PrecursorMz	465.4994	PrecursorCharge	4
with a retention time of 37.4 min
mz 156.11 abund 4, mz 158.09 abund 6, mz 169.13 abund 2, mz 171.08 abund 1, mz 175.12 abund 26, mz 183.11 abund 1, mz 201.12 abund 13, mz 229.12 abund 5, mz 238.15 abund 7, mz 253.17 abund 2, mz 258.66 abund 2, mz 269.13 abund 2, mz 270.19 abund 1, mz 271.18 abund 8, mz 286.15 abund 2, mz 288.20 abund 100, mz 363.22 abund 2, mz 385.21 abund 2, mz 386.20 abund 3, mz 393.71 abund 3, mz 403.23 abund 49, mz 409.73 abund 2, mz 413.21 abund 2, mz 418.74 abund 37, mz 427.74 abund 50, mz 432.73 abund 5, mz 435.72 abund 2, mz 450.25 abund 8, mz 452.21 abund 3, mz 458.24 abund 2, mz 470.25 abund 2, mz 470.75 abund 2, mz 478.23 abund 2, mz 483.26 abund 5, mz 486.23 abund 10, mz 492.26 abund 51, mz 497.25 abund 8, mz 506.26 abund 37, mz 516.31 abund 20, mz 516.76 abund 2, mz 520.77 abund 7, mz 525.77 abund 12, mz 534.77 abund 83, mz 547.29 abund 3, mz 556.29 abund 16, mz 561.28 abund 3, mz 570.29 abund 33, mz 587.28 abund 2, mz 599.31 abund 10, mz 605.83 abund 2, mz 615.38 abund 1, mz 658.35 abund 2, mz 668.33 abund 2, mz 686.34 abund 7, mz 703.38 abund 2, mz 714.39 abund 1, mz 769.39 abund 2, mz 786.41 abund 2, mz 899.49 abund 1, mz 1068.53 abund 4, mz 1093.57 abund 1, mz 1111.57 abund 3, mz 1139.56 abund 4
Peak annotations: 158.09 (y1-NH3+) | 175.12 (y1+) | 270.19 (y2-H2O+) | 271.18 (y2-NH3+) | 288.20 (y2+) | 547.29 (y4-NH3+) | 658.35 (b6+) | 769.39 (b7-NH3+) | 786.41 (b7+) | 1093.57 (b10-H2O+) | 1111.57 (b10+)
Candidates, best first:
- YNPAVIQPPMIAEFIR, probability 0.90
Monoisotopic mass: 1857.9811 Da
Share of listed intensity explained: 22%
From protein: Copper-transporting ATPase 1 (ATP7A, Q04656)
Location: 532-547
Measured neutral mass: 1857.968 Da

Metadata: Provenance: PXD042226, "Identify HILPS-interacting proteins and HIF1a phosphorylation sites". The biological material was derived from Homo sapiens. The sample: material: in vitro kinase reaction (recombinant GST-HIF1a); treatment: kinase: PLK1 K82R (kinase-dead control). Protein cleavage by trypsin. The instrument was Q Exactive, and the fragmentation method was HCD.